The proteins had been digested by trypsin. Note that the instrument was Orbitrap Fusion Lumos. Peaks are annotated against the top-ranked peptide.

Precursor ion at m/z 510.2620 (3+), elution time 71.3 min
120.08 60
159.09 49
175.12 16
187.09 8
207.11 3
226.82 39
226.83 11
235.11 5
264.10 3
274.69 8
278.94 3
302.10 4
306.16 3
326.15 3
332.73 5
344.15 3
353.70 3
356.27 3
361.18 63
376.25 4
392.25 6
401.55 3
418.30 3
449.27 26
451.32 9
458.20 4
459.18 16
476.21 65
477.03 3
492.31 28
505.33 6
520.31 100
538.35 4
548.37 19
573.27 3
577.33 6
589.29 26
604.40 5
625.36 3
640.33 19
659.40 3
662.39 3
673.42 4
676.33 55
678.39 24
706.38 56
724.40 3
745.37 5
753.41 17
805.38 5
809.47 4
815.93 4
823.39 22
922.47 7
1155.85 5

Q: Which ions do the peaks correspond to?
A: Imm-F 120.08; Imm-W 159.09; y1+ 175.12; internal-FS-CO 207.11; internal-FS 235.11; internal-N(deam)GE 302.10; y3-NH3+ 344.15; y3+ 361.18; b1+ 392.25; b2+ 449.27; y4-H2O+ 458.20; y4-NH3+ 459.18; y4+ 476.21; a3+ 492.31; b3+ 520.31; y5+ 589.29; y6+ 676.33; a4+ 678.39; b4+ 706.38; y7-H2O+ 805.38; y7+ 823.39; b6-H2O+ 922.47

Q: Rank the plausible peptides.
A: (tmtpro)-SGAWFSIN(deam)GER, 0.99

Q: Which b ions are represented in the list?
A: b1, b2, b3 and b4.

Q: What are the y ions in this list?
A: y1, y3, y4, y5, y6 and y7.

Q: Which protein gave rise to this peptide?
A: Protein RecA (recA, P62212), residues 297 to 307.

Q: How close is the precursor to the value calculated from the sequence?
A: A theoretical m/z of 510.2620 puts the error at 0.0 ppm.